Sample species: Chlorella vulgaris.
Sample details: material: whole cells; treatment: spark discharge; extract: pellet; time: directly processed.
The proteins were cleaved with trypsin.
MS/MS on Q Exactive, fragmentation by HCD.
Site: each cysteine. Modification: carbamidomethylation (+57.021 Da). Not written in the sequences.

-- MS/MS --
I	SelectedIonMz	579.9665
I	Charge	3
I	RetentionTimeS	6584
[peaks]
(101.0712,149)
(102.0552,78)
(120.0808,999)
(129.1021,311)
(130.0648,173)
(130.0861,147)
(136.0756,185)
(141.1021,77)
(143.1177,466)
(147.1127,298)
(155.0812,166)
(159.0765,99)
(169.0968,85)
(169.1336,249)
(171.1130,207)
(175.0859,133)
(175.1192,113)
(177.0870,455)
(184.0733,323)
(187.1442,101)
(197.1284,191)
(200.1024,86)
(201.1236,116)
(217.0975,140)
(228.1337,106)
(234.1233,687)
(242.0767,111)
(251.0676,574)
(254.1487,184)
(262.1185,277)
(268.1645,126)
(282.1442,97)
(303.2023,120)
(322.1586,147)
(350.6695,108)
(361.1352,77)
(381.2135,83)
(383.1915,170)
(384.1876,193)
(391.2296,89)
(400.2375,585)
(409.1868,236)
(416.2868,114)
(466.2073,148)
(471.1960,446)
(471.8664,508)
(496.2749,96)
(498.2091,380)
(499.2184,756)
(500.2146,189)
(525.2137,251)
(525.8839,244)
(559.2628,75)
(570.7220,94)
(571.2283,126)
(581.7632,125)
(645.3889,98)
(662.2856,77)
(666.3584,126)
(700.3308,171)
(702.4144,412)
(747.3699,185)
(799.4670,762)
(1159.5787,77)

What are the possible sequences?
NFFGIGSDTPGTQLGVK
Match confidence: very strong

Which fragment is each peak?
101.0712 is imm. Q, 120.0808 is imm. F, 129.1021 is y1-H2O, 130.0861 is y1-NH3, 147.1127 is y1, 228.1337 is int GIG, 234.1233 is a2, 262.1185 is b2, 303.2023 is y3, 361.1352 is int GSDT, 384.1876 is int PGTQ, 391.2296 is y8-H2O(2+), 400.2375 is y8(2+), 409.1868 is b3, 416.2868 is y4, 466.2073 is b4, 645.3889 is y6, 702.4144 is y7, 799.4670 is y8

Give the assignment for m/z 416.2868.
Peak at m/z 416.2868, assigned y4: the last 4 residues (LGVK), charge 1+.